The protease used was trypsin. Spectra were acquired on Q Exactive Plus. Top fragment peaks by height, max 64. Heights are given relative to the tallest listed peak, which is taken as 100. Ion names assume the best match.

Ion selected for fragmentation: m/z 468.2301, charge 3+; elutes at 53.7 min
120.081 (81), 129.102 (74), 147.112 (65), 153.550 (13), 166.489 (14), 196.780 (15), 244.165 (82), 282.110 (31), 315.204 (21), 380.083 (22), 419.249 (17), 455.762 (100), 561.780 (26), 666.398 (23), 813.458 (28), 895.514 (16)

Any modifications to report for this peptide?
Yes, the peptide has phosphorylation on S3.

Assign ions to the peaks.
* 120.081 = imm F
* 129.102 = y1-H2O+
* 147.112 = y1+
* 244.165 = y2+
* 315.204 = y3+
* 380.083 = int(PS[Phospho]D)
* 455.762 = y8++
* 666.398 = y6+
* 813.458 = y7+

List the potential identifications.
1. LPS[Phospho]DPFTHLAPK (confidence 0.99)

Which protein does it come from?
Endoribonuclease Dicer (DICER1, Q9UPY3), residues 641 to 652.